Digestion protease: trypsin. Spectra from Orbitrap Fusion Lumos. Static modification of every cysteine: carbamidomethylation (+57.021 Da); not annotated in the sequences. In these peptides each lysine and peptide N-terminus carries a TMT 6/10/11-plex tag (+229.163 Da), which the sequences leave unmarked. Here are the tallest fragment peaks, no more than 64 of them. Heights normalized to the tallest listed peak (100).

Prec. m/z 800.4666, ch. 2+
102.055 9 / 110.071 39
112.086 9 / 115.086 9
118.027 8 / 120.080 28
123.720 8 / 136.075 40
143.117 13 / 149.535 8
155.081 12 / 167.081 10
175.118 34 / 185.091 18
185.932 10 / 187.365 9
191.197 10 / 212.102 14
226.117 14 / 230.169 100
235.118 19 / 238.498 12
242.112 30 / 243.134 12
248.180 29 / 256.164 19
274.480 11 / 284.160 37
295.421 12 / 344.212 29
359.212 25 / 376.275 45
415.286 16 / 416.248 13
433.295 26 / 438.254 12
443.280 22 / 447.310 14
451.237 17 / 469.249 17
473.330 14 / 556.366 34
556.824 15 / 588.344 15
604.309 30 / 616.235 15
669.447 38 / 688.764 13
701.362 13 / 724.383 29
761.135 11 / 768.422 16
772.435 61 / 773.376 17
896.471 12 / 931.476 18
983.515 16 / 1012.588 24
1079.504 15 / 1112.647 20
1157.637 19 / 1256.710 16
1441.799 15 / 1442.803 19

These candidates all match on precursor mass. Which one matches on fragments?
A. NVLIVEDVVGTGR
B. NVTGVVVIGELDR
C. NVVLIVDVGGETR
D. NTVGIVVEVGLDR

A (NVLIVEDVVGTGR).

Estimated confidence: very high, 99%
Peak identities: imm(E) 102.055 | imm(R-NH3) 112.086 | y1 175.118 | cleaved tag 230.169 | int(VVG) 256.164 | b1 344.212 | a2 415.286 | b2 443.280 | b3 556.366 | y6 588.344 | b4 669.447 | y9 931.476 | b7 1012.588 | y11 1157.637 | y12 1256.710